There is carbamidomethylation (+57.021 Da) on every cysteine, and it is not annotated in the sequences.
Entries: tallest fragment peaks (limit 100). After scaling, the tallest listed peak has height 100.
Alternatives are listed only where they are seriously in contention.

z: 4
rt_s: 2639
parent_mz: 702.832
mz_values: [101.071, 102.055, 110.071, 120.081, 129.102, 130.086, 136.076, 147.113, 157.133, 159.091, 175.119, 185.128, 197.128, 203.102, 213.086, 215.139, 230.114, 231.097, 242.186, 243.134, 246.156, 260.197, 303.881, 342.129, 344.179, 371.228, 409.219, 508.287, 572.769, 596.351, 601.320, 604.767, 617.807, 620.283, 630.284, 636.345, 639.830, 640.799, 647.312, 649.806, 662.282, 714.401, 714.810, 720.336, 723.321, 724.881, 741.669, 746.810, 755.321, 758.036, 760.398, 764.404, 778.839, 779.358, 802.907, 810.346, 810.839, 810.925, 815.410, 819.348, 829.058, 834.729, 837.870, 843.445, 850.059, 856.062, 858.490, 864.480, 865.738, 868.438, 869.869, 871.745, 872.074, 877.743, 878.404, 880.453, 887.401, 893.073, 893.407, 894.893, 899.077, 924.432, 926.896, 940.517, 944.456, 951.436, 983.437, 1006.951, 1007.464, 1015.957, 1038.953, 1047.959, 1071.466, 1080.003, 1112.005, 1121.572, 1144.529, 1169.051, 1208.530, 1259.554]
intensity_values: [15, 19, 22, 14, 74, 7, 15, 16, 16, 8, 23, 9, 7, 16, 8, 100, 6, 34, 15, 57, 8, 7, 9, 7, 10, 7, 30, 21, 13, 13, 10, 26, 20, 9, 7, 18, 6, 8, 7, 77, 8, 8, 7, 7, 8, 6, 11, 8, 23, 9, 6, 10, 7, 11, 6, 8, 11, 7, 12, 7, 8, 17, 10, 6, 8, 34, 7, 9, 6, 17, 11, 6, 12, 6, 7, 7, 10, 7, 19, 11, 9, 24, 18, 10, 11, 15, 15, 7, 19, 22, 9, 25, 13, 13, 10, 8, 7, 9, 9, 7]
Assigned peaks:
* 175.119 = y(1) +R
* 246.156 = y(2) +A
* 409.219 = y(3) +Y
* 508.287 = y(4) +V
* 636.345 = y(5) +Q
* 764.404 = y(6) +Q
* 924.432 = y(7) +C
* 1071.466 = y(8) +M[+15.9949]
* 1208.530 = y(9) +H
* 604.767 = y(9)^2
* 662.282 = y(10)^2 +D
* 755.321 = y(11)^2 +W
* 819.348 = y(12)^2 +Q
* 869.869 = y(13)^2 +T
* 926.896 = y(14)^2 +N
* 983.437 = y(15)^2 +L
* 1047.959 = y(16)^2 +E
* 1112.005 = y(17)^2 +K
* 741.669 = y(17)^3
* 856.062 = y(20)^3 +TEL
* 899.077 = y(21)^3 +E
* 243.134 = b(2) +LE
* 344.179 = b(3) +T
* 714.401 = b(6) +ELK
* 843.445 = b(7) +E
* 1007.464 = y(8)-CH4SO
* 1144.529 = y(9)-CH4SO
* 572.769 = y(9)-CH4SO^2
* 1259.554 = y(10)-CH4SO
* 630.284 = y(10)-CH4SO^2
* 723.321 = y(11)-CH4SO^2
* 746.810 = y(11)-NH3^2
* 810.346 = y(12)-H2O^2
* 810.839 = y(12)-NH3^2
* 837.870 = y(13)-CH4SO^2
* 894.893 = y(14)-CH4SO^2
* 951.436 = y(15)-CH4SO^2
* 1015.957 = y(16)-CH4SO^2
* 1038.953 = y(16)-H2O^2
* 1080.003 = y(17)-CH4SO^2
* 215.139 = a(2)
* 203.102 = internal ET-CO
* 213.086 = internal ET-H2O
* 230.114 = internal TQ
* 231.097 = internal ET
* 242.186 = internal LK
* 371.228 = internal ELK
* 101.071 = Imm-Q
* 102.055 = Imm-E
* 110.071 = Imm-H
* 136.076 = Imm-Y
* 159.091 = Imm-W
Best hit: LETELKELNTQWDHM[+15.9949]CQQVYAR [near certain, 99%]
Modified residues: oxidation on M15
Chemical formula: C120H186N34O40S2
Monoisotopic mass: 2807.3007 Da
Cleavages seen: 20 of 21
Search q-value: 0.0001
Observed mass: 2807.299 Da
Order taken from the database: E4-L5

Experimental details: The sample derives from Homo sapiens. Sample details: material: right atrium biopsy; clinical group: mitral valve regurgitation; fraction: 3. The digestion used trypsin. The instrument was Q Exactive, and the fragmentation method was HCD.